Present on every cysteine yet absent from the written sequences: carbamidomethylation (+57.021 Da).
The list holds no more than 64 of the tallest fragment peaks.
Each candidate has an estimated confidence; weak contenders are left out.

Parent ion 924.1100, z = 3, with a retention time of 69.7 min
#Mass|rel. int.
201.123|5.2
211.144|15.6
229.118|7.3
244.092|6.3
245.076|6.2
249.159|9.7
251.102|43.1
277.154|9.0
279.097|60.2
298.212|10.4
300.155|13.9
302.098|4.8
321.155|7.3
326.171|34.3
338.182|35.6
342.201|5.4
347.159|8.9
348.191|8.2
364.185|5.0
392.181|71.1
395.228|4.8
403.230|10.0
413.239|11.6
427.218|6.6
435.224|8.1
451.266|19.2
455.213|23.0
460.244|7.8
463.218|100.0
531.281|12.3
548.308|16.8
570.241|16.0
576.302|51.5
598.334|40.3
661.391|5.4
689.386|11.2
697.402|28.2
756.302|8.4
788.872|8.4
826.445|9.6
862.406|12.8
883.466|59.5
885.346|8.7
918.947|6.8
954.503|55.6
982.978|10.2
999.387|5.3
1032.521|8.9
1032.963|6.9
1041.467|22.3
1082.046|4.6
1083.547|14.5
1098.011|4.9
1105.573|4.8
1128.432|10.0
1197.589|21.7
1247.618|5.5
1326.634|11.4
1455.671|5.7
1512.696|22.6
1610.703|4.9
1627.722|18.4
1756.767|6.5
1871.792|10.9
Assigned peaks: y2 +YR = 338.182, y3 +I = 451.266, y4 +F = 598.334, y5 +V = 697.402, y6 +E = 826.445, y7 +G = 883.466, y8 +A = 954.503, y9 +E = 1083.547, y10 +N = 1197.589, y11 +E = 1326.634, y12 +E = 1455.671, y13 +G = 1512.696, y14 +N(deam) = 1627.722, y15 +E = 1756.767, y16 +D = 1871.792, y18²⁺ +PL = 1041.467, y19²⁺ +L = 1098.011, b2 +DY = 279.097, b3 +I = 392.181, b4 +A = 463.218, b5 +L = 576.302, b6 +L = 689.386, y2-NH3 = 321.155, y14-NH3 = 1610.703, y18-NH3²⁺ = 1032.963, a2 = 251.102, a3 = 364.185, a4 = 435.224, a5 = 548.308, a6 = 661.391, int(LD-CO) = 201.123, int(LP) = 211.144, int(LD) = 229.118, int(EN) = 244.092, int(DE) = 245.076, int(YI-CO) = 249.159, int(YI) = 277.154, int(IAL) = 298.212, int(EN(deam)G) = 302.098, int(PLD) = 326.171, int(YIA) = 348.191, int(PLDE) = 455.213, int(PLDEN(deam)) = 570.241
Suggested sequence: DYIALLPLDEN(deam)GEENEAGEVFIYR (almost certain, 98%)
Mods: deamidation on N11 | Molecular formula: C124H184N28O44 | Monoisotopic mass: 2769.3021 Da | Error: +2.2 ppm | Share of listed intensity explained: 84% | Bonds covered: 20 of 23 | Order taken from the database: D1-Y2, P7-L8, Y23-R24

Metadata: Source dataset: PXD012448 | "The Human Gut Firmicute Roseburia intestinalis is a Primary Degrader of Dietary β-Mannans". Material from Roseburia intestinalis L1-82 was analysed. Cleavage enzyme: trypsin. The spectra come from Q Exactive, and fragmentation was by HCD.